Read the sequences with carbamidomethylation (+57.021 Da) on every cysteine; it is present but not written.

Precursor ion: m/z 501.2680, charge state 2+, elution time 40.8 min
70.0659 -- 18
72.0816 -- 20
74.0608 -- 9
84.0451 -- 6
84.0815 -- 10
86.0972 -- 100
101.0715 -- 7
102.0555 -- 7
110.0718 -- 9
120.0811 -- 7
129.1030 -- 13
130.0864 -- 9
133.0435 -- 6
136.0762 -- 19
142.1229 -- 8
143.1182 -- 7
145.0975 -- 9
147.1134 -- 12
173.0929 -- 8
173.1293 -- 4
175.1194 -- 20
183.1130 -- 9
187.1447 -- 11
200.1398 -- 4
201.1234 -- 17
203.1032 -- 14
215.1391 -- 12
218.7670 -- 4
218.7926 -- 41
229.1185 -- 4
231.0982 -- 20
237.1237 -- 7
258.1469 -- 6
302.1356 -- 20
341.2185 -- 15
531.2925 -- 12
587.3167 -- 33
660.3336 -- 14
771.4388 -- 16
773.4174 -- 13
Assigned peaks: {"y1+ +R": 175.1194, "y5+": 587.3167, "y7+ +AL": 771.4388, "b2+ +TE": 231.0982, "b3+ +A": 302.1356, "y4-NH3++": 237.1237, "a1+": 74.0608, "a2+": 203.1032, "int(VE-CO)": 201.1234, "int(VE)": 229.1185, "P immonium": 70.0659, "V immonium": 72.0816, "E-H2O immonium": 84.0451, "L/I immonium": 86.0972, "E immonium": 102.0555}
Leading candidate: TEALPSVER (0.98)
Modifications: none
Chemical formula: C42H72N12O16
Theoretical neutral mass: 1000.5189 Da
Precursor mass error: +2.5 ppm
Bonds covered: 4 of 8
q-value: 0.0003
Precursor neutral mass: 1000.521 Da
Residues whose order the peaks leave open: T1-E2, P5-E8

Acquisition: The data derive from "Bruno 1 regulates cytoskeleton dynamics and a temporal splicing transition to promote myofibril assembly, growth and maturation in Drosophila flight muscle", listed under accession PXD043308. Sample organism: Drosophila melanogaster. Recorded for this sample: material: flight muscle. Digestion of the proteins employed trypsin. Instrument used: Q Exactive HF. Fragmentation used: HCD.